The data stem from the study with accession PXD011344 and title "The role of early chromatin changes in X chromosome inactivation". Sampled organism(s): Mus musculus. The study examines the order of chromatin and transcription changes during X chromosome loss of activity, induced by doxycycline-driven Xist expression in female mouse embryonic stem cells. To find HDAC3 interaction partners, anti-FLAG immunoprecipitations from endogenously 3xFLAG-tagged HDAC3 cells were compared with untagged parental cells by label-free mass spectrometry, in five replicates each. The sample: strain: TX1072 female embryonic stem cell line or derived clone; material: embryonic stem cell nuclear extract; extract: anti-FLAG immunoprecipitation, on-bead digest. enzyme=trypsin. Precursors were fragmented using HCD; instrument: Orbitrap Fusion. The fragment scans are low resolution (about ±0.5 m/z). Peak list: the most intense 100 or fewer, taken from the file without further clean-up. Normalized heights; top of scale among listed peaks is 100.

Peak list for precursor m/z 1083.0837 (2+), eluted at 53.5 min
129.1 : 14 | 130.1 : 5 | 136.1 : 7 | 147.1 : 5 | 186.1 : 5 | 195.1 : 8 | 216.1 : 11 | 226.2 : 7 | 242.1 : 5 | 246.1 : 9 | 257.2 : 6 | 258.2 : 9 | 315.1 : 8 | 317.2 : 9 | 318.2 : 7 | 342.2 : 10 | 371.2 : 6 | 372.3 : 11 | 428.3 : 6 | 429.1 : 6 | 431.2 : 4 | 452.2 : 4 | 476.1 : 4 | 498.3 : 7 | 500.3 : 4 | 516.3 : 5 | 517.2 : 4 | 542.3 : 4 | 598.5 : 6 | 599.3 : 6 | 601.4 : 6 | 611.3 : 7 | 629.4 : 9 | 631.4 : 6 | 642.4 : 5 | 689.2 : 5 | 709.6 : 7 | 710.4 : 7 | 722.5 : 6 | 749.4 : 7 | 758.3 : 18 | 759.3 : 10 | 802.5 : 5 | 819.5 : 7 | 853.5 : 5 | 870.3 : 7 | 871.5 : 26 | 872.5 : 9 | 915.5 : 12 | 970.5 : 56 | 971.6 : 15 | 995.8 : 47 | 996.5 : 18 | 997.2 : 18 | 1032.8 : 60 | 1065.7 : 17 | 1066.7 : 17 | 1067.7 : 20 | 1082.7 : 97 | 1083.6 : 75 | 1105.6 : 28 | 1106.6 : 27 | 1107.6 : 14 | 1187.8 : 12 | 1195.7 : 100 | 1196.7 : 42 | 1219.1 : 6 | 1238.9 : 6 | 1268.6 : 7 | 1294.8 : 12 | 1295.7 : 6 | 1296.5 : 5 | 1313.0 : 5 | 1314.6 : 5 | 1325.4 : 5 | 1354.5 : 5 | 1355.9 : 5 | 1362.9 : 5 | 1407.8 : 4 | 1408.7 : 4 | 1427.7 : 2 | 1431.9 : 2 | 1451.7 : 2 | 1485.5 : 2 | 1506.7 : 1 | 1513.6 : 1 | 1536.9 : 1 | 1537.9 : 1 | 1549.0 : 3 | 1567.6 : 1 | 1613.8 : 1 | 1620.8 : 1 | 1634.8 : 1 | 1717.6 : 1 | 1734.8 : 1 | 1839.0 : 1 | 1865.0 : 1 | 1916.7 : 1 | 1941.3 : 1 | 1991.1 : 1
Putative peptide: GHFSSLELVPPSTLTTTHLK, almost certain
Modifications: none; Monoisotopic mass: 2164.1528 Da; Precursor error: +0.0 ppm; Explained intensity: 37%; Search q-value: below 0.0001; Organism: Mus musculus
What each peak is:
1195.7,y11
970.5,b9
1196.7,y11 M+1
871.5,b8
1067.7,b10
758.3,b7
971.6,b9 M+1
129.1,y1-H2O
1294.8,y12
342.2,b3
759.3,b7 M+1
872.5,b8 M+1
629.4,b6
195.1,b2
611.3,b6-H2O
598.5,y11²⁺
601.4,a6
1295.7,y12 M+1
599.3,y5
147.1,y1
853.5,b8-H2O
242.1,y2-H2O
516.3,b5
1407.8,y13
1408.7,y13 M+1
1549.0,b15-H2O
1536.9,y14
1537.9,y14 M+1